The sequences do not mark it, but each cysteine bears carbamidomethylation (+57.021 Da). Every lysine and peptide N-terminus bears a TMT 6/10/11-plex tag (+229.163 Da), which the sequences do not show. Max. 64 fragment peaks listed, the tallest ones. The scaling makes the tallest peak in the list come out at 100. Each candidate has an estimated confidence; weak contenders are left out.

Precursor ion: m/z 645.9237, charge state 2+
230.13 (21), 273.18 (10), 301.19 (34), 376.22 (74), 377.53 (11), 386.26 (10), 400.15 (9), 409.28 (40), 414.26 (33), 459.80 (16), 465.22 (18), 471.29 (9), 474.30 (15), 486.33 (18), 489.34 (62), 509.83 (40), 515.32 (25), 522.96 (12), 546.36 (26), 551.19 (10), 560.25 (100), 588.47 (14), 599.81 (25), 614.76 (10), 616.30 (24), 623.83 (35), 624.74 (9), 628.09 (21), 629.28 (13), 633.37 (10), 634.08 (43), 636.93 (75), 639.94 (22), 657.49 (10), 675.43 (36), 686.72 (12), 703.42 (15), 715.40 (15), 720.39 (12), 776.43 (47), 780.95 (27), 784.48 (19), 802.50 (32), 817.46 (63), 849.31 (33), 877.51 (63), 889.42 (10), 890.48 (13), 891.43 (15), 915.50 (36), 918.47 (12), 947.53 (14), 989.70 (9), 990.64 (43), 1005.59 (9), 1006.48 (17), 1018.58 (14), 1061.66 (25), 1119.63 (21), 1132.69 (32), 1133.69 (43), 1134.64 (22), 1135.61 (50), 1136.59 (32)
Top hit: ALTTSVLK 99%
Elemental formula: C53[13C]8H109N11[15N]2O16; Explained intensity: 39%; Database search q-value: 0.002; Cleavage: one end was not made by the enzyme; Residues the ladder does not order: none
Annotation:
  376.22 y(1)
  489.34 y(2)
  588.47 y(3)
  675.43 y(4)
  776.43 y(5)
  877.51 y(6)
  990.64 y(7)
  301.19 b(1)
  414.26 b(2)
  515.32 b(3)
  616.30 b(4)
  703.42 b(5)
  802.50 b(6)
  915.50 b(7)
  471.29 y(2)-H2O
  784.48 b(6)-H2O
  273.18 a(1)
  386.26 a(2)
  636.93 prec-H2O 2+

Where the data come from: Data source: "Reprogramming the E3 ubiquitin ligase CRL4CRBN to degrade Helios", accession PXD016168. The biological material was derived from Homo sapiens. The study develops small-molecule molecular glues that reprogram the CRL4-CRBN E3 ligase to degrade the Treg transcription factor Helios. Global proteomics in Jurkat cells treated with DMSO (triplicate) or 1 µM of compound ALV1 or ALV2 for 4 hours assesses degradation selectivity, with all conditions multiplexed in one TMT 11-plex pool analysed as 24 fractions. The sample: run type: fraction series; strain: Jurkat; material: cells; health: T-cell acute lymphoblastic leukemia cell line; time: 4 hours; tmt channels: vehicle (DMSO) x3, ALV1 1 µM, ALV2 1 µM; fraction: 5. Peptides were produced with trypsin as the protease. MS instrument: Orbitrap Fusion Lumos | fragmentation: CID. The fragment scans are low resolution (about ±0.5 m/z).